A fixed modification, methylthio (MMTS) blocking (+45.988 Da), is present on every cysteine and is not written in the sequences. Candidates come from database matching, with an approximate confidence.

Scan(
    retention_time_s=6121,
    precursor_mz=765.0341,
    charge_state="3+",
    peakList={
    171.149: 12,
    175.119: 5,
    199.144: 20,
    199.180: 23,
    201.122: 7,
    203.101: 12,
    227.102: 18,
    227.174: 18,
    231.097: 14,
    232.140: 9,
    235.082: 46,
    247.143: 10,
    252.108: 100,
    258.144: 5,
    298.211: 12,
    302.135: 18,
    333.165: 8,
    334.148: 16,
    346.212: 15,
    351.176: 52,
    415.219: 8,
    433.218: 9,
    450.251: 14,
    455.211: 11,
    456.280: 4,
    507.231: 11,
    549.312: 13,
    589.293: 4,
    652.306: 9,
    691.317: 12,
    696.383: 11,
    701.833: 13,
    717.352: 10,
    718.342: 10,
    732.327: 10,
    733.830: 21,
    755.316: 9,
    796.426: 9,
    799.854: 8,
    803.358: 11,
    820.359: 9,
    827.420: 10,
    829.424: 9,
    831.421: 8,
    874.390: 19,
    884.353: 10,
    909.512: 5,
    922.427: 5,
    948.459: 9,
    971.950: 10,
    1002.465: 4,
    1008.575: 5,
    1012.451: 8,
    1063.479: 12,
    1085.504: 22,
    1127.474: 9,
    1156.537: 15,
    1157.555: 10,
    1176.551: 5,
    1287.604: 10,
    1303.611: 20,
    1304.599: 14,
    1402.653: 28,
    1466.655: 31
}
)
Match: NHVVVFMPEIDKETM(ox)GGSMR, probability 0.95
Modifications: oxidation on M15
Calculated monoisotopic mass: 2292.0701 Da
Mass error: +4.5 ppm
Intensity explained: 67%
Protein: CTP synthase 1 (URA7, P28274)
Neutral mass: 2292.080 Da
Order taken from the database: N1-H2, P8-I10, T14-M15, G17-M19
Matched peaks:
- 171.15: internal-VV-CO
- 175.12: y1
- 199.14: internal-VV
- 203.10: internal-ET-CO
- 227.10: internal-PE
- 231.10: internal-ET
- 235.08: b2-NH3
- 247.14: internal-VF
- 252.11: b2
- 258.14: internal-KE
- 298.21: internal-VVV
- 333.17: b3-H2O
- 334.15: b3-NH3
- 346.21: internal-VVF
- 351.18: b3
- 433.22: b4-NH3
- 450.25: b4
- 455.21: internal-PEID
- 507.23: y5
- 549.31: b5
- 691.32: y7-CH4SO
- 696.38: b6
- 701.83: y13-CH4SO^2+
- 733.83: y13^2+
- 755.32: y7
- 820.36: y8-CH4SO
- 827.42: b7
- 884.35: y8
- 922.43: b16^2+
- 948.46: y9-CH4SO
- 971.95: y17^2+
- 1012.45: y9
- 1063.48: y10-CH4SO
- 1127.47: y10
- 1402.65: y13-CH4SO
- 1466.66: y13

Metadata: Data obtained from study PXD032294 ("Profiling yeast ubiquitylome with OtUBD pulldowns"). Species of origin: Saccharomyces cerevisiae. Sample conditions: material: whole cell lysate, affinity pulldown eluate; medium: YPD; time: mid-exponential phase. The digestion used trypsin. The measurements were made on Q Exactive.